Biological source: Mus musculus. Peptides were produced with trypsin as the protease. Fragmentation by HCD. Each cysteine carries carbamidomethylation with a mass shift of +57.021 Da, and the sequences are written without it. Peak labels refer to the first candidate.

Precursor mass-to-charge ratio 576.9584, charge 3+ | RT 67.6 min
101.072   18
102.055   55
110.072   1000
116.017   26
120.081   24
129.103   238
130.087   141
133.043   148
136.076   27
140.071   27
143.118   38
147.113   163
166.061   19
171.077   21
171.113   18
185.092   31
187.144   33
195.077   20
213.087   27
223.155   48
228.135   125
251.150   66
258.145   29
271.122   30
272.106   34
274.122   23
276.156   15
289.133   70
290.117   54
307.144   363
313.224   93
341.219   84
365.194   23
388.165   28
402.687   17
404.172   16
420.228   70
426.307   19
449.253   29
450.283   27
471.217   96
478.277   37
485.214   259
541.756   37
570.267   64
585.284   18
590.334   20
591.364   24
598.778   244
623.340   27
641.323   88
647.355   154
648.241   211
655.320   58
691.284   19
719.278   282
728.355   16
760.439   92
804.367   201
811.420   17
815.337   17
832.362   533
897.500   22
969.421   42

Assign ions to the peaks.
147.113	y1 +K
307.144	y2 +C
420.228	y3 +I
590.334	y5 +GL
647.355	y6 +G
760.439	y7 +L
897.500	y8 +H
449.253	y8(2+)
404.172	b3 +CSR
648.241	b5 +ED
719.278	b6 +A
832.362	b7 +I
969.421	b8 +H
485.214	b8(2+)
541.756	b9(2+) +L
570.267	b10(2+) +G
598.778	b11(2+) +G
655.320	b12(2+) +L
129.103	y1-H2O
130.087	y1-NH3
289.133	y2-H2O
290.117	y2-NH3
815.337	b7-NH3
133.043	a1
691.284	a6
804.367	a7
143.118	LG-CO internal
171.113	LG internal
223.155	IH-CO internal
228.135	LGG internal
251.150	IH internal
274.122	IC internal
341.219	LGGL internal
365.194	HLGG internal
102.055	immonium E
110.072	immonium H

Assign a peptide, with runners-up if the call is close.
CSREDAIHLGGLICK (confident)

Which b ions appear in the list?
b3, b5, b6, b7, b8, b9, b10, b11 and b12.

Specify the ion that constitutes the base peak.
m/z 110.072 is identified as immonium H, representing the immonium ion of histidine.